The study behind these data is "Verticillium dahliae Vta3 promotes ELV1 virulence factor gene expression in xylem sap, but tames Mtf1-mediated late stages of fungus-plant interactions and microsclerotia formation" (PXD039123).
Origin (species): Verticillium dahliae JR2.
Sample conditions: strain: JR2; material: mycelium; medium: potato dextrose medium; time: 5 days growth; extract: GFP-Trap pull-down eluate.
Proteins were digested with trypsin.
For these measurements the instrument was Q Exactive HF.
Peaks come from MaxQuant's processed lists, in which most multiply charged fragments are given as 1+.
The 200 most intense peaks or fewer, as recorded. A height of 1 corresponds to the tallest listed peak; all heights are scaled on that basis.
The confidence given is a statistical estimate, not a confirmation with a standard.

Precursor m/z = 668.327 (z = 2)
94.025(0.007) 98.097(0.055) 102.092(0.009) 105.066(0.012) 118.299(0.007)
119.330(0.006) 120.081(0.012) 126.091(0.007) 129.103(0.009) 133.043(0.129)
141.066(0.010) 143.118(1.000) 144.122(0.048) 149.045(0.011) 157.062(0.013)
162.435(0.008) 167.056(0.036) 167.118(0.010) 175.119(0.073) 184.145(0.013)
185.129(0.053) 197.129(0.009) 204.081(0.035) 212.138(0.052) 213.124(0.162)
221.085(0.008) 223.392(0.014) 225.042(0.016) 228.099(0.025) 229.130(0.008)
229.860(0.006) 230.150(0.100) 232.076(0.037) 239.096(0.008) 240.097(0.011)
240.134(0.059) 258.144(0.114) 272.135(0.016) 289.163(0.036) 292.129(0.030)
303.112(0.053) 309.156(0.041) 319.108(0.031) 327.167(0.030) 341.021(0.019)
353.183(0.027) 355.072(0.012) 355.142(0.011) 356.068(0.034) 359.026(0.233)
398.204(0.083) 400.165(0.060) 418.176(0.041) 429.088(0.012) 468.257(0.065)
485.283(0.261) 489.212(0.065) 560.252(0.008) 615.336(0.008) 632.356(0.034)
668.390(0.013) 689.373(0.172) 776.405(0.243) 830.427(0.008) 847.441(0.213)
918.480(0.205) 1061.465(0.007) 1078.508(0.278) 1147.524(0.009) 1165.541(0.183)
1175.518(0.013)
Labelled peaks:
175.12: y1 +R
1078.51: y9
1165.54: y10 +S
258.14: b3 +LGS
485.28: b5 +RA
1147.52: y10-H2O
240.13: b3-H2O
468.26: b5-NH3
143.12: a2
230.15: a3
319.11: int M[Oxidation]NG
144.12: a2 iso1
Best hit: LGSRAQEM[Oxidation]NGTR (85%)
PTMs: oxidation on M8
Formula: C51H90N20O20S
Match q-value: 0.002
Source protein: MEI5 protein (BJF96_g4146, A0AA45AM25)
Residues: 465-476
Order not fixed by the main ion series: L1-G2, R4-A5, Q6-T11